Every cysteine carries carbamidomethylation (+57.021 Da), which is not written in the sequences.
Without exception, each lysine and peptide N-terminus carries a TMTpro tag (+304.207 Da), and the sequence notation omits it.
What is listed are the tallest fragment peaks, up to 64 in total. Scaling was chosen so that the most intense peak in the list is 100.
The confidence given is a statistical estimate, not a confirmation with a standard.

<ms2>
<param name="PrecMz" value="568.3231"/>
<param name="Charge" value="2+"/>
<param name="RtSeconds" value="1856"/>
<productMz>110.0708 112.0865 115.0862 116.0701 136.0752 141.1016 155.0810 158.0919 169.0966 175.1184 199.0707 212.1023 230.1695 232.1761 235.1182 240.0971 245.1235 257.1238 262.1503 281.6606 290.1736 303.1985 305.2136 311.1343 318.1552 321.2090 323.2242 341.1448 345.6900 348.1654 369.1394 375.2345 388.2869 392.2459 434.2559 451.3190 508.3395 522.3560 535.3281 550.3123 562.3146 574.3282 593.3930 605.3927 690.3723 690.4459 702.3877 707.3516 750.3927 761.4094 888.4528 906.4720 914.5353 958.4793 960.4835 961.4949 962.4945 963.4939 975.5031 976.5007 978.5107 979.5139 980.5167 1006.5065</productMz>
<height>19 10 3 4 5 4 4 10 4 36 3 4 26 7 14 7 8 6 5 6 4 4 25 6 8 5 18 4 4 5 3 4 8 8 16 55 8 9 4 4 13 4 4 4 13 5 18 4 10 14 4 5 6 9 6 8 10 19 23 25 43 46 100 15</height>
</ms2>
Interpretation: EQQALSR
Est. probability: 99%
Mods: only the fixed ones; Chemical formula: C41[13C]7H83N13[15N]2O16; Cleavages seen: 6 of 6; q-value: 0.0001; Precursor neutral mass: 1134.632 Da; Order not shown by the fragments: none
Peak labels:
112.0865: immonium R-NH3
158.0919: y1-NH3
175.1184: y1
245.1235: y2-NH3
262.1503: y2
305.2136: tag ion
375.2345: y3
434.2559: b1
562.3146: b2
574.3282: y5
690.3723: b3
702.3877: y6
761.4094: b4

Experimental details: Biological source: Mus musculus. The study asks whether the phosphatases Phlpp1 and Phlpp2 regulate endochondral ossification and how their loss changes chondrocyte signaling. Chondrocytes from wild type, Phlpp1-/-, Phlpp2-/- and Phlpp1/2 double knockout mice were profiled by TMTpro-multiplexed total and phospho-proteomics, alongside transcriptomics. Recorded for this sample: material: chondrocytes; extract: total protein (unenriched); fraction: 04. Enzyme: trypsin. The instrument was Orbitrap Fusion Lumos.